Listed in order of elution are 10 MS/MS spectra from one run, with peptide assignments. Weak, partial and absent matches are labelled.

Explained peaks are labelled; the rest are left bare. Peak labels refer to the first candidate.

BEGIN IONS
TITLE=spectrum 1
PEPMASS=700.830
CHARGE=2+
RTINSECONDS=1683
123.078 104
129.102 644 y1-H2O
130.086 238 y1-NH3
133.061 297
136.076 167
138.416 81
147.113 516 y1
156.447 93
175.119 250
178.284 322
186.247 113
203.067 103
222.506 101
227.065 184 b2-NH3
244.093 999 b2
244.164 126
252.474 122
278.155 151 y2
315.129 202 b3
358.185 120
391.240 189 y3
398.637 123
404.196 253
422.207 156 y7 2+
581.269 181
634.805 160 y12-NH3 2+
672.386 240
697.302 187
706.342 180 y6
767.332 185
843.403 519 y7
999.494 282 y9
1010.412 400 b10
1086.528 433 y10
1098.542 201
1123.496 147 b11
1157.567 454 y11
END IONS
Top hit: N[Deamidated]QASGVHEADLMK
Assignment confidence: 90%
Not ruled out: NQ[Deamidated]ASGVHEADLMK [5%]
The site of the modification is ambiguous.

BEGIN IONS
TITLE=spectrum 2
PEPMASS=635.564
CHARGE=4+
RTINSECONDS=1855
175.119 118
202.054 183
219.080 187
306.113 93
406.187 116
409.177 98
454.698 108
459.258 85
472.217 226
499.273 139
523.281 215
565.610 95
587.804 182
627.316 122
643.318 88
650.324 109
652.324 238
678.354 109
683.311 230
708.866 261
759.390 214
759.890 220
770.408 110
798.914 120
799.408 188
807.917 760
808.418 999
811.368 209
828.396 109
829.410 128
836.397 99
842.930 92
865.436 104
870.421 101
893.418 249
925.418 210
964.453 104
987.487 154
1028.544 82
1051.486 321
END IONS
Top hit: none found

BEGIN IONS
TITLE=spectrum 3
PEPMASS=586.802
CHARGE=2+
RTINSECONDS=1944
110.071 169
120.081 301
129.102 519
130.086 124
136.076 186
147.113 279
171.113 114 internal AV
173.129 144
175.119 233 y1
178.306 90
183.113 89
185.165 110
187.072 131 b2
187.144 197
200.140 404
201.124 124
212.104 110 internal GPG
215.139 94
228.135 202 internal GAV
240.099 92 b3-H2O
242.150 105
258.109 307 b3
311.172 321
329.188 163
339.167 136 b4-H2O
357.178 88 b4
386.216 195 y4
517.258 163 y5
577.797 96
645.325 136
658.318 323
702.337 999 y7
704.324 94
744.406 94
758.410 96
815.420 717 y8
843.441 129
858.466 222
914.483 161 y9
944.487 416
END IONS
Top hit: EGAVLGQMGPGR as its M+1 isotope
Assignment confidence: 99%

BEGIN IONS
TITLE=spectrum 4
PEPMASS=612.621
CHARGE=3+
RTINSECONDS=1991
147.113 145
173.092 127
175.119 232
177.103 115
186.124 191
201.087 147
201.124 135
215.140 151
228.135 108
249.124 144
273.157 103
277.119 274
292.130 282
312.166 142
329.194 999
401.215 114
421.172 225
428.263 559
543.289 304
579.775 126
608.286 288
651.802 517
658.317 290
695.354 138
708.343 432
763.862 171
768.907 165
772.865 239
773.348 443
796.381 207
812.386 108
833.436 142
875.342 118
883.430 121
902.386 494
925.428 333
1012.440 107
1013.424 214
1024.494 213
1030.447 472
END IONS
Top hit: no confident match

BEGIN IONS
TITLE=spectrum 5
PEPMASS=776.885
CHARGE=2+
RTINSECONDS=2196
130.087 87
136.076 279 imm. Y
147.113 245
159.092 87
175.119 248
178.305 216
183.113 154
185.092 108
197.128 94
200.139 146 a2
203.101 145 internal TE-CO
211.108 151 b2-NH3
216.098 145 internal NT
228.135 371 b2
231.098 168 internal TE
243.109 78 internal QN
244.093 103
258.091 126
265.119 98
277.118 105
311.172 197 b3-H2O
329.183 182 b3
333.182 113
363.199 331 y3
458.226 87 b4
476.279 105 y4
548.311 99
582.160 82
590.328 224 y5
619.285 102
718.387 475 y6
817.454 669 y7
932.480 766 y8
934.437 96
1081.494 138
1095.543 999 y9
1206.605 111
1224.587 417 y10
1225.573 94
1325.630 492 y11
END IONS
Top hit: LNTEYDVQNISSR[Methyl]
Assignment confidence: 40%

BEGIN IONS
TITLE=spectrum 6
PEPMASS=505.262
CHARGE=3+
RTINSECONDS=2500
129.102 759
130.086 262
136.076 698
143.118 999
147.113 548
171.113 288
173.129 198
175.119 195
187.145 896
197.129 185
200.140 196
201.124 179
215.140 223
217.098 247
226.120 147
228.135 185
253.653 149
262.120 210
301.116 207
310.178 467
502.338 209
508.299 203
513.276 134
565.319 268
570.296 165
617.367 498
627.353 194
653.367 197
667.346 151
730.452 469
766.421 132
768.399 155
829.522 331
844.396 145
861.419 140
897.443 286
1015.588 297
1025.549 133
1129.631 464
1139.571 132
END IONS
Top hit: no confident match

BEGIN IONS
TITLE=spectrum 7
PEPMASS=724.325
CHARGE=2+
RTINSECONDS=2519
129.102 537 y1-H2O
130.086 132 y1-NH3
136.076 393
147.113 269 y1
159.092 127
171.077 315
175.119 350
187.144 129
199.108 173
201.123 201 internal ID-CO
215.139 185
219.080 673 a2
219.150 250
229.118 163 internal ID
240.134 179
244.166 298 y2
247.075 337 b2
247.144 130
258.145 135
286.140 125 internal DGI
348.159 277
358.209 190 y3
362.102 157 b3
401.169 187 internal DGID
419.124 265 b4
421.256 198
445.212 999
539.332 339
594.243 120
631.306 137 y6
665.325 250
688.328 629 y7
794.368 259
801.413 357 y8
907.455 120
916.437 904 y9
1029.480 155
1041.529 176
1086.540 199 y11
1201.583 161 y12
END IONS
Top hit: DMDGIDLGGTN[Deamidated]NPK
Assignment confidence: 95%

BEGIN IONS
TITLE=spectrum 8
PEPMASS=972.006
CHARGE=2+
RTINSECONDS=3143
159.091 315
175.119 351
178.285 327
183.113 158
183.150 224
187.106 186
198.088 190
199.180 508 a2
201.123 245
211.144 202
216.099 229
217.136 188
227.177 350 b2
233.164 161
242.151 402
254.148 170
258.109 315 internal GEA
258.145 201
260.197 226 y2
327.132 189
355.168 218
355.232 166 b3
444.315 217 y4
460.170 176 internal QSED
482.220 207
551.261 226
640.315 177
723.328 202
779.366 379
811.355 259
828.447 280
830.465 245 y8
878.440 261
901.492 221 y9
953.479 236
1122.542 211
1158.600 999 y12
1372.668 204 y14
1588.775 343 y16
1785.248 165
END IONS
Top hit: IIQSEDVGEAAEGAEALIK
Assignment confidence: 90%

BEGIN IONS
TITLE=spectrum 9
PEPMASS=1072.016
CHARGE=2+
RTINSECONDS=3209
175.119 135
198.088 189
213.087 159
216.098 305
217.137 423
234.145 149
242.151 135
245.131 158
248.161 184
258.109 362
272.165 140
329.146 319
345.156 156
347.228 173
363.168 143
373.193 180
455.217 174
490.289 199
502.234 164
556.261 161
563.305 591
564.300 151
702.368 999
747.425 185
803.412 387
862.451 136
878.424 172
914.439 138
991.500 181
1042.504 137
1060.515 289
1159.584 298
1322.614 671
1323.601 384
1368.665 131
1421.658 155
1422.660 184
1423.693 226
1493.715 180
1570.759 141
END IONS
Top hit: unassigned

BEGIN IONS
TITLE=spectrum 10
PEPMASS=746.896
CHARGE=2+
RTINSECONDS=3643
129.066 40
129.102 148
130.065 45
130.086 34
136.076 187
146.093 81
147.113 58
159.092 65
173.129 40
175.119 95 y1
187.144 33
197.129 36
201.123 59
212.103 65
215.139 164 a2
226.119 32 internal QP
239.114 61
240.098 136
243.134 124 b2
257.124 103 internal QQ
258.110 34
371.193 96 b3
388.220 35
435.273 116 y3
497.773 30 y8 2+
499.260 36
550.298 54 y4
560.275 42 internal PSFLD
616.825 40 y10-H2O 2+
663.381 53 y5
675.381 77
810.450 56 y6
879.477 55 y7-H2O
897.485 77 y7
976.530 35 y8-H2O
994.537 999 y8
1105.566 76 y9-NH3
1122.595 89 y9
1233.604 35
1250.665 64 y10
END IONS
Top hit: VE[Methyl]QQPSFLDFIR
Assignment confidence: 90%

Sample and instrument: The sample: organism: Pseudodiploria clivosa; material: coral nubbin (tissue with skeleton). Cleaved with trypsin. The peptides were measured on Orbitrap Fusion Lumos.